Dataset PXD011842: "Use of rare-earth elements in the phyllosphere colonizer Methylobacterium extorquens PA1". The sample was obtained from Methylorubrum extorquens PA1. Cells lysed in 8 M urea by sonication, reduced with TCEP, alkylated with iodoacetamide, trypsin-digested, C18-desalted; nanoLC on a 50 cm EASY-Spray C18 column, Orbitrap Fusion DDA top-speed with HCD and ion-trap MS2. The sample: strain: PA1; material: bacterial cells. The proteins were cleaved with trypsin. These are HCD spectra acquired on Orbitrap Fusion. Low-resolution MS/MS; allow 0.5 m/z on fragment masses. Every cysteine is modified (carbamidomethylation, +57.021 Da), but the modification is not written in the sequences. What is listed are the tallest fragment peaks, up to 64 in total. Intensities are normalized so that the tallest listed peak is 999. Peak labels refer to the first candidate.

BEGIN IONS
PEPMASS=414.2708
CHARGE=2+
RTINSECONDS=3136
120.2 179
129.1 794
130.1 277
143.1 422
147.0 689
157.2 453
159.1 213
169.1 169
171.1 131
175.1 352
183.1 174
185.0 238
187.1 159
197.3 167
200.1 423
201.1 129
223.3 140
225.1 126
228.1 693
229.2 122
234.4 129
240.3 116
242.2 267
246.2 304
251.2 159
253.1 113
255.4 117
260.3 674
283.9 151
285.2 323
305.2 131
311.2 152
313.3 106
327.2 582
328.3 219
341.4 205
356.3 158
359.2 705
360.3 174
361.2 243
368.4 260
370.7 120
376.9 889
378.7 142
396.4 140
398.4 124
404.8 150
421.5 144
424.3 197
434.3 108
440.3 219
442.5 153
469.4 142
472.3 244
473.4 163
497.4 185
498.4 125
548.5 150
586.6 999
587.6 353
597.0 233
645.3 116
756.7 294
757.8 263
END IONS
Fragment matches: 586.6 -> y(5); 129.1 -> b(2); 359.2 -> y(3); 147.0 -> y(1); 260.3 -> y(2); 587.6 -> y(5) isotope; 756.7 -> y(7); 242.2 -> b(3); 472.3 -> y(4); 360.3 -> y(3) isotope; 356.3 -> b(4); 469.4 -> b(5)
Best match: AGINIVLK - 99%
Calculated mass: 826.5276 Da | Backbone bonds with an ion: 7 of 7 | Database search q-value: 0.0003 | Order not fixed by the main ion series: none